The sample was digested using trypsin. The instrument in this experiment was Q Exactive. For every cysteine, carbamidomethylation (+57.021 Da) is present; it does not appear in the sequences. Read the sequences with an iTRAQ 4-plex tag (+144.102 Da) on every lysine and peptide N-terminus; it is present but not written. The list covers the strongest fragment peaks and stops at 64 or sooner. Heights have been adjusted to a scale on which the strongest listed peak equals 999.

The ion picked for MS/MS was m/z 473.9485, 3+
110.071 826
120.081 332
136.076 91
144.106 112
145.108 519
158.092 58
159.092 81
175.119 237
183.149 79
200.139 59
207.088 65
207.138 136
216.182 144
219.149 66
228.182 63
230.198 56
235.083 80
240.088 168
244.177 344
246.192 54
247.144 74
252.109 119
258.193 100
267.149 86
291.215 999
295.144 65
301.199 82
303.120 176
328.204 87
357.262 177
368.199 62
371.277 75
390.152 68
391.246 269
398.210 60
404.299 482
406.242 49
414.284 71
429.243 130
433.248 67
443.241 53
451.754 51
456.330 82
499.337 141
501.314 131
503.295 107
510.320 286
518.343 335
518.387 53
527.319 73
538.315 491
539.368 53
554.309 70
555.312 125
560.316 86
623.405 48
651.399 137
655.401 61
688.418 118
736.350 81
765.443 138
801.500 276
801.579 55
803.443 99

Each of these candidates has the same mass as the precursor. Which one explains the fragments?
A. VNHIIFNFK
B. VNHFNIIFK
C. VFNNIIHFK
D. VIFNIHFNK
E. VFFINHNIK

VFFINHNIK, listed as E.

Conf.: 99%
Fragment matches: [(291.22, "y1"), (110.07, "imm(H)"), (145.11, "whole tag"), (538.32, "b3"), (404.30, "y2"), (244.18, "b1"), (518.34, "y3"), (120.08, "imm(F)"), (510.32, "a3"), (391.25, "b2"), (216.18, "a1"), (765.44, "b5"), (651.40, "b4"), (501.31, "y3-17"), (252.11, "int(NH)"), (328.20, "y4(2+)"), (267.15, "int(FF-28)"), (295.14, "int(FF)"), (655.40, "y4"), (443.24, "b6-17(2+)"), (451.75, "b6(2+)"), (623.41, "a4")]